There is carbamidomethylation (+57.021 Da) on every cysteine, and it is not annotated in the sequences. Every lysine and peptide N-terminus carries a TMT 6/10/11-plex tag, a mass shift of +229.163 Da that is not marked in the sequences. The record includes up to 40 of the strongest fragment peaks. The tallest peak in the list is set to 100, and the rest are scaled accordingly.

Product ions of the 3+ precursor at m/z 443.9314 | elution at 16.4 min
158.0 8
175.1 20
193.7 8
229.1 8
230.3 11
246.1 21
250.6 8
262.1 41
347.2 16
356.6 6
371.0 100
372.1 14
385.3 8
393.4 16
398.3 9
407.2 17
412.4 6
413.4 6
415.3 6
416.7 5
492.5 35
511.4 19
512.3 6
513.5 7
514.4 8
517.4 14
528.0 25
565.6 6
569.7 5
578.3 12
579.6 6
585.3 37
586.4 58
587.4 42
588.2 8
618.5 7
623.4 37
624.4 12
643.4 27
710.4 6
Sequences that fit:
  RAAPSTAVATR, probability 99%
Mods: only the fixed ones
Calculated monoisotopic mass: 1328.7727 Da
Cleavages seen: 7 of 10
Protein match: Uncharacterized protein (PECAL_5P22480, A0A8J2T1E0)
Position in protein: 57-67
Species: Pelagomonas calceolata
Specificity: one end was not made by the enzyme
Fragment ions: 158.0 (y1-NH3), 175.1 (y1), 193.7 (b1 2+), 229.1 (b2 2+), 347.2 (y3), 356.6 (b5 2+), 398.3 (b6-H2O 2+), 407.2 (b6 2+), 492.5 (b8 2+), 511.4 (b3-NH3), 512.3 (b3-NH3 iso1), 517.4 (y5), 528.0 (b9 2+), 578.3 (b10 2+), 618.5 (y6)

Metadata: The sample was prepared from Pelagomonas calceolata. Experimental condition: strain: CCMP1756; material: cells; medium: Aquil synthetic seawater; mixed conditions: iron replete, deplete and resupply at high and low light, day and night, plus pooled reference; fraction: 9. Digestion protease: trypsin. Fragmentation: CID; instrument: LTQ Orbitrap Velos. Fragment m/z values are accurate only to about 0.5.